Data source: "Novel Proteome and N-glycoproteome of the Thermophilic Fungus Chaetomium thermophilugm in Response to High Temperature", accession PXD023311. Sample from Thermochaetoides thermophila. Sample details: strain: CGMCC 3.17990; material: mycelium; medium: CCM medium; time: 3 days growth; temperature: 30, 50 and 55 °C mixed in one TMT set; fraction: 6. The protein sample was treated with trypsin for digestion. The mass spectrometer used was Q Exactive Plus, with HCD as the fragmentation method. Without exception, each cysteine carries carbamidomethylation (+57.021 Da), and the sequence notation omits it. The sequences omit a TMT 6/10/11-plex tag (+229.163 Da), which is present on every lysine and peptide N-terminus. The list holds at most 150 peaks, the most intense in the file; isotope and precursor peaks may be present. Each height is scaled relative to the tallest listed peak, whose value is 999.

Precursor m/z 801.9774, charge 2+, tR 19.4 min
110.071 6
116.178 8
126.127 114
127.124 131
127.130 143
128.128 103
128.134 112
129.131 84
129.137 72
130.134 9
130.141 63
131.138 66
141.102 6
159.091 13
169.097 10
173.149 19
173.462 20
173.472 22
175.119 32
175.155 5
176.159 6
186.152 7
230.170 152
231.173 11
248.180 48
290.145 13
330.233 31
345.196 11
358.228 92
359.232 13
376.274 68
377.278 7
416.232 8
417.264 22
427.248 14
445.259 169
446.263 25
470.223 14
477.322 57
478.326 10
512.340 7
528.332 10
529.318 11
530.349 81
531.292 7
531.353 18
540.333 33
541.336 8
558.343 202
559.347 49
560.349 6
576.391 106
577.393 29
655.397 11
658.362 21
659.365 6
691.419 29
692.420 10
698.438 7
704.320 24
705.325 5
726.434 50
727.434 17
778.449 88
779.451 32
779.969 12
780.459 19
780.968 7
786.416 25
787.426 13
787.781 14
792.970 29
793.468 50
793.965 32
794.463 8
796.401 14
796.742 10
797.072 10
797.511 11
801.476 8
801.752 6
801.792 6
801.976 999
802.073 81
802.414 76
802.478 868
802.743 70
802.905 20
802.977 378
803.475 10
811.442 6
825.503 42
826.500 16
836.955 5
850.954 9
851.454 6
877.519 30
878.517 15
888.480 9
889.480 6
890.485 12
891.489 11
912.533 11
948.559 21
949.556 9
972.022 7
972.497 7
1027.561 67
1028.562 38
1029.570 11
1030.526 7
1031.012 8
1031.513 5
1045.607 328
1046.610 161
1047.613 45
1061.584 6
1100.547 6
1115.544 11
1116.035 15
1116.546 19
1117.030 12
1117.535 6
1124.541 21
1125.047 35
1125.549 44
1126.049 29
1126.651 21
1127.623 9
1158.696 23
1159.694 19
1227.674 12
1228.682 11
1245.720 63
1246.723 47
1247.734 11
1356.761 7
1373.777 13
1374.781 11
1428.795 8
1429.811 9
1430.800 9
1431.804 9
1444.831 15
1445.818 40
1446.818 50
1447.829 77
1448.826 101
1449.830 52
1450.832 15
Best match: QSLPAVSDVTK
Reliability: almost certain, 99%
Mods: only the fixed ones; Error: +0.5 ppm; Intensity explained: 80%; Backbone bonds with an ion: 10 of 10; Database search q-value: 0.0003; Protein match: Protein disulfide-isomerase (CTHT_0067360, G0SGS2)
Fragment matches:
| m/z | ion |
|---|---|
| 376.274 | y1 |
| 477.322 | y2 |
| 576.391 | y3 |
| 691.419 | y4 |
| 778.449 | y5 |
| 877.519 | y6 |
| 948.559 | y7 |
| 1045.607 | y8 |
| 1158.696 | y9 |
| 1245.720 | y10 |
| 358.228 | b1 |
| 445.259 | b2 |
| 558.343 | b3 |
| 655.397 | b4 |
| 726.434 | b5 |
| 825.503 | b6 |
| 912.533 | b7 |
| 1027.561 | b8 |
| 1227.674 | b10 |
| 427.248 | b2-H2O |
| 540.333 | b3-H2O |
| 330.233 | a1 |
| 417.264 | a2 |
| 530.349 | a3 |
| 698.438 | a5 |
| 797.511 | a6 |
| 792.970 | precursor-H2O++ |
| 793.468 | precursor-NH3++ |
| 801.976 | precursor++ |
| 141.102 | PA-CO internal |
| 169.097 | PA internal |
| 470.223 | PAVSD internal |
| 230.170 | intact tag |
| 126.127 | reporter |
| 127.124 | reporter |
| 127.130 | reporter |
| 128.128 | reporter |
| 128.134 | reporter |
| 129.131 | reporter |
| 129.137 | reporter |
| 130.134 | reporter |
| 130.141 | reporter |
| 131.138 | reporter |
| 231.173 | intact tag 13C |
| 359.232 | b1 13C |
| 377.278 | y1 13C |
| 446.263 | b2 13C |
| 478.326 | y2 13C |
| 531.353 | a3 13C |
| 541.336 | b3-H2O 13C |
| 559.347 | b3 13C |
| 560.349 | b3 13C2 |
| 577.393 | y3 13C |
| 692.420 | y4 13C |
| 727.434 | b5 13C |
| 779.451 | y5 13C |
| 780.459 | y5 13C2 |
| 793.965 | precursor-NH3++ 13C |
| 794.463 | precursor-NH3++ 13C2 |
| 802.478 | precursor++ 13C |
| 802.977 | precursor++ 13C2 |
| 803.475 | precursor++ 13C3 |
| 826.500 | b6 13C |
| 878.517 | y6 13C |
| 949.556 | y7 13C |
| 1028.562 | b8 13C |
| 1029.570 | b8 13C2 |
| 1046.610 | y8 13C |
| 1047.613 | y8 13C2 |
| 1159.694 | y9 13C |
| 1228.682 | b10 13C |
| 1246.723 | y10 13C |
| 1247.734 | y10 13C2 |